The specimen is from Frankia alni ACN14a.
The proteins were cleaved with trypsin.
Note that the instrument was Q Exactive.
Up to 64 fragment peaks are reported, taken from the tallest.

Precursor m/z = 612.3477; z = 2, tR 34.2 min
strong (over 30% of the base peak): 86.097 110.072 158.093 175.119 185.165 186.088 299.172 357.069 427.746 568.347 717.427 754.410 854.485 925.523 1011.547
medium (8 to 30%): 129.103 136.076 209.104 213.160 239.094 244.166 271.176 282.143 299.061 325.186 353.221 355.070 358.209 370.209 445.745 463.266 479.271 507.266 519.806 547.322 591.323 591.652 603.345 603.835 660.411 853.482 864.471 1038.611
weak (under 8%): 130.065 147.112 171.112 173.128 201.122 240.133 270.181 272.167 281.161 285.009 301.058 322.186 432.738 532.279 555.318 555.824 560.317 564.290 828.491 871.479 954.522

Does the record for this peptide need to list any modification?
Nope.

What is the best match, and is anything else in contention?
NALAHGLSALTR
Chance of being right: 0.99

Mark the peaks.
imm L/I (86.097) | imm H (110.072) | a2 (158.093) | internal-GL (171.112) | internal-LS-CO (173.128) | y1 (175.119) | b2 (186.088) | internal-LS (201.122) | internal-AH (209.104) | a3 (271.176) | b3-H2O (281.161) | b3-NH3 (282.143) | b3 (299.172) | internal-LAH (322.186) | b4 (370.209) | y8(2+) (427.746) | y9(2+) (463.266) | a5 (479.271) | b5 (507.266) | y10(2+) (519.806) | y5 (547.322) | b6 (564.290) | p-H2O(2+) (603.345) | p-NH3(2+) (603.835) | y6 (660.411) | y7 (717.427) | y8 (854.485) | y9 (925.523) | y10 (1038.611)
Another precursor seems to contribute: VLGTVGEPINPK, 2+, precursor 612.35. Ions: y1 (147.112) | b2 (213.160) | y2 (244.166) | b3 (270.181) | y3 (358.209) | y5 (568.347) | y7 (754.410) | y8 (853.482) | y9 (954.522) | y10 (1011.547)